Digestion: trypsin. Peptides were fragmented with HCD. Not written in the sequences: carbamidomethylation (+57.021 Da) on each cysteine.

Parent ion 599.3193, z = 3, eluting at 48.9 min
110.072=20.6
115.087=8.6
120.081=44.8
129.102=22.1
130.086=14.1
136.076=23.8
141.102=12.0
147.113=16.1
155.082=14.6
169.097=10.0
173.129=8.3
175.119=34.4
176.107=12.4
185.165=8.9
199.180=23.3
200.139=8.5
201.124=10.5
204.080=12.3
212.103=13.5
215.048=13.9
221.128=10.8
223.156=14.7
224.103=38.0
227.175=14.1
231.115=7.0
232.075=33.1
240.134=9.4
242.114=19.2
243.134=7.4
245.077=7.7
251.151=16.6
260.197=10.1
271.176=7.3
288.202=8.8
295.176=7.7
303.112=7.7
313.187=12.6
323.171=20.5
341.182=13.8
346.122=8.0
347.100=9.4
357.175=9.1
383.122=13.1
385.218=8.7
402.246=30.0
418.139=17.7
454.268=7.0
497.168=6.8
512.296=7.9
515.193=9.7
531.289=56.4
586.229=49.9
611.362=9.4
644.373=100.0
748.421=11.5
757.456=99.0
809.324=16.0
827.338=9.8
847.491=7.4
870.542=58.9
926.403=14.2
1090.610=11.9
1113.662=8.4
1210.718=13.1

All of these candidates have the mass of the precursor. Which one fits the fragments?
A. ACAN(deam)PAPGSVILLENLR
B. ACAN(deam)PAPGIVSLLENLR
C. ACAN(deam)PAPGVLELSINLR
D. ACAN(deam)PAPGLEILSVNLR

ACAN(deam)PAPGSVILLENLR, labeled A. b and y ions matched: 16 for A, 13 for B, 10 for C and 10 for D.

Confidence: 99%
Peak assignments: int PA-CO = 141.102, int PG = 155.082, int PA = 169.097, y1 = 175.119, int IL-CO = 199.180, a2 = 204.080, int PGS-H2O = 224.103, int IL = 227.175, b2 = 232.075, int PGS = 242.114, int LE = 243.134, y2-NH3 = 271.176, y2 = 288.202, b3 = 303.112, int PAPG = 323.171, int PGSV = 341.182, int CAN(deam) = 347.100, int LEN = 357.175, y3-NH3 = 385.218, y3 = 402.246, b4 = 418.139, int PGSVI = 454.268, b5 = 515.193, y4 = 531.289, b6 = 586.229, y5 = 644.373, y6 = 757.456, b9-H2O = 809.324, b9 = 827.338, y7 = 870.542, b10 = 926.403, y10 = 1113.662, y11 = 1210.718